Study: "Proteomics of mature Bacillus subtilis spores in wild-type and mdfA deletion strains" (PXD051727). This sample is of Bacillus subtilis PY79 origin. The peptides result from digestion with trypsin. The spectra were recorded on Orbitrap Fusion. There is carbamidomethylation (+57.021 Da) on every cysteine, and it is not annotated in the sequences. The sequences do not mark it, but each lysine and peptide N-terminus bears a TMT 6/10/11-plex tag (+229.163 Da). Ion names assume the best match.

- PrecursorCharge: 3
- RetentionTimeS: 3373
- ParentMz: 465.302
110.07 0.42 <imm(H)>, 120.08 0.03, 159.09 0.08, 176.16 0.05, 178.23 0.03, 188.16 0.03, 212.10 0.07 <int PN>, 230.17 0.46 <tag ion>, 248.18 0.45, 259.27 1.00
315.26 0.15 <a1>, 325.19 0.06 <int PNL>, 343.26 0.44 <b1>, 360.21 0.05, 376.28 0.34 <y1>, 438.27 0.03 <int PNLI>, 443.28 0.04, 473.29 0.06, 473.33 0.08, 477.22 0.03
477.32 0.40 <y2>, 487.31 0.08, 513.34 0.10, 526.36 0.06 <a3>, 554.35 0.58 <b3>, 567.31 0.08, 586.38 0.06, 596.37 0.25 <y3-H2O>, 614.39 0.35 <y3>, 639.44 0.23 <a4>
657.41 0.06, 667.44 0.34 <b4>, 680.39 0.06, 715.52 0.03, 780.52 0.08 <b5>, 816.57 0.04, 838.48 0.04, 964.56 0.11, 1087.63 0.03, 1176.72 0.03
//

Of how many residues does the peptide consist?
Peptide length = 8 residues.

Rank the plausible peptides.
IPNLIHTK, 99%

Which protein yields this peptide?
Uncharacterized protein YyaL (yyaL, P37512), residues 368 to 375.

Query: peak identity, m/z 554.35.
Peak m/z 554.35 -> b3: the first 3 residues (IPN), charge 1+.

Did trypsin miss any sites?
Missed sites: 0.

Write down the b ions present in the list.
b1, b3, b4 and b5.